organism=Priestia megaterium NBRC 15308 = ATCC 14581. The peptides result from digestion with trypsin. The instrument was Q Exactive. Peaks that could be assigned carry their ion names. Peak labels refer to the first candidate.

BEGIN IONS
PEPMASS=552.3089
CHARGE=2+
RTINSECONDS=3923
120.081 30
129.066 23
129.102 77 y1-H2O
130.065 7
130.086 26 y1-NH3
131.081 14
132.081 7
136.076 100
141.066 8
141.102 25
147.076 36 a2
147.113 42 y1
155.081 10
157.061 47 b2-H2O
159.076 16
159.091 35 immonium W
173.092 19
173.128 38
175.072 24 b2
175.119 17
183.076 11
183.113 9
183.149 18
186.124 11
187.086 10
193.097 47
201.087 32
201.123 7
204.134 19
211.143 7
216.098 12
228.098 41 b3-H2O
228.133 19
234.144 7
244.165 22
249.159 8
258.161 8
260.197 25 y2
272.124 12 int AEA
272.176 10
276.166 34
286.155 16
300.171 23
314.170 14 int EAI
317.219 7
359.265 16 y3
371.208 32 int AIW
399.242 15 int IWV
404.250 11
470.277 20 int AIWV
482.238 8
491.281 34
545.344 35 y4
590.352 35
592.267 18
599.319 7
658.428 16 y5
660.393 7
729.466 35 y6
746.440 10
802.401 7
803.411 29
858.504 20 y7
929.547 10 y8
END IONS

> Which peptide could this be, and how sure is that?
SSAEAIWVIK
Match confidence: very high, 99%
Next best: -
Probable second peptide in the scan: TKYIFVTGGVVSSLGK (3+, m/z 552.65): 204.134 (y2), 317.219 (y3), 404.250 (y4), 491.281 (y5), 590.352 (y6), 746.440 (y8)